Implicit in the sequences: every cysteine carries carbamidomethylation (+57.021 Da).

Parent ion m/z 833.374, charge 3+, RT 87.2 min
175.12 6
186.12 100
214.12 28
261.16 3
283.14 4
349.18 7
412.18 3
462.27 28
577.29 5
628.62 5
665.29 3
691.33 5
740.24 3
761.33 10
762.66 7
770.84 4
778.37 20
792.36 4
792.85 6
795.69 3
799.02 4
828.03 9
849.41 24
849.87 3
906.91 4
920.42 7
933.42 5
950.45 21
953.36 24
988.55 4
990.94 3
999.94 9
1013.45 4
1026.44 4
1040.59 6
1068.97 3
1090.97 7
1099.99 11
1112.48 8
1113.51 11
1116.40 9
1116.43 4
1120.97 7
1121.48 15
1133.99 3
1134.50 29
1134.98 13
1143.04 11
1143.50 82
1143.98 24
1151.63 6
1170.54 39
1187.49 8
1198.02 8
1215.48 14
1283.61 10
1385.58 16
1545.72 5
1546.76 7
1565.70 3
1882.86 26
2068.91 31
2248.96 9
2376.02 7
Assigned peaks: 175.12 = y1+; 186.12 = a2+; 214.12 = b2+; 283.14 = b3-H2O+; 349.18 = y3+; 412.18 = b4-H2O+; 462.27 = y4+; 577.29 = y5+; 691.33 = y6+; 761.33 = y7-NH3+; 778.37 = y7+; 849.41 = y8+; 849.87 = y15++; 933.42 = y9-NH3+; 950.45 = y9+; 953.36 = b9+; 990.94 = y18-NH3++; 1026.44 = y19-NH3++; 1090.97 = y20-NH3++; 1113.51 = y10+; 1116.43 = b10+; 1133.99 = y21-H2O++; 1134.50 = y21-NH3++; 1170.54 = y11+; 1187.49 = a11+; 1215.48 = b11+; 1283.61 = y12+; 1385.58 = b13+; 1882.86 = y17+; 2068.91 = y19+
Suggested sequence: NVSEADALDYVLGYTASNDISSR with a potassium ion in place of a proton (+37.956 Da) (unlocalised)
Confidence: 0.90
Lower-ranked matches: none found
Protein: Fumarylacetoacetase-like C-terminal domain-containing protein (SMACR_01852, A0A8S9A0D3) | Residues: 146-168 | Precursor neutral mass: 2497.100 Da

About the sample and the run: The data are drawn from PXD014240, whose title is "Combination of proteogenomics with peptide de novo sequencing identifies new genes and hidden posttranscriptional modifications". Sample source (organism): Sordaria macrospora. Sample conditions: strain: R19027 (wild type); genotype: wild type; genome: PRJNA391581; material: mycelium; time: 7 days; medium: BMM liquid medium; method: trypsin digestion, pH 8. Digestion of the proteins employed trypsin.